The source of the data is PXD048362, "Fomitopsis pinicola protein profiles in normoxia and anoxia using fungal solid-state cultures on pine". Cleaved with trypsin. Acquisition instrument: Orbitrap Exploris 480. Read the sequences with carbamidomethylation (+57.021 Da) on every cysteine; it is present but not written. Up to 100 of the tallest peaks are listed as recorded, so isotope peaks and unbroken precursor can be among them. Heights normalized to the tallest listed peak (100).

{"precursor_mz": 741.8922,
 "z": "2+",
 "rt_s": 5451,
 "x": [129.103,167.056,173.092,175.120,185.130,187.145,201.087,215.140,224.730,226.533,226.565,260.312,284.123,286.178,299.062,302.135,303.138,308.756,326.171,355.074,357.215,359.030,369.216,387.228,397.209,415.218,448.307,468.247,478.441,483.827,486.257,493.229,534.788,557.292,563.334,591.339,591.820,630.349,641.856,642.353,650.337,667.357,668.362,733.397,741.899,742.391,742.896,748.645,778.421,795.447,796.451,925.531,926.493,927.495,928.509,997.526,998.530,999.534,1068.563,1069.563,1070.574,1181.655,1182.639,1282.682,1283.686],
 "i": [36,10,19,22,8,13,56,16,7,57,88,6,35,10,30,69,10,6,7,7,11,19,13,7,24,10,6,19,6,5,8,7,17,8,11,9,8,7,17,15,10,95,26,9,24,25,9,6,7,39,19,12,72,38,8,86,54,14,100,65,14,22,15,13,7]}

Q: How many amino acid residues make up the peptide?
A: The peptide is 13 residues long.

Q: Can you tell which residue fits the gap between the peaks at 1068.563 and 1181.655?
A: Subtraction gives 113.092, which matches the residue mass of leucine or isoleucine (L/I) (113.084).

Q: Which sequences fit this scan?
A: AETLAAMKPTFFR
Match probability: 99%

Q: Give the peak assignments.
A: 175.12 y1 | 667.36 y5 | 795.45 y6 | 926.49 y7 | 997.53 y8 | 1068.56 y9 | 534.79 y9++ | 1181.66 y10 | 591.34 y10++ | 1282.68 y11 | 641.86 y11++ | 201.09 b2 | 302.14 b3 | 415.22 b4 | 486.26 b5 | 557.29 b6 | 650.34 y5-NH3 | 778.42 y6-NH3 | 284.12 b3-H2O | 397.21 b4-H2O | 468.25 b5-H2O | 173.09 a2 | 185.13 internal-LA | 187.15 internal-TL-CO | 215.14 internal-TL | 286.18 internal-TLA | 357.22 internal-TLAA | 303.14 b3 iso1 | 642.35 y11++ iso1 | 668.36 y5 iso1 | 796.45 y6 iso1 | 927.50 y7 iso1 | 998.53 y8 iso1 | 999.53 y8 iso2 | 1069.56 y9 iso1 | 1070.57 y9 iso2 | 1283.69 y11 iso1

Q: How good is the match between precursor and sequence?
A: Error -0.2 ppm vs. calculated m/z 741.8923.

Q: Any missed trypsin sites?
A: No site was missed.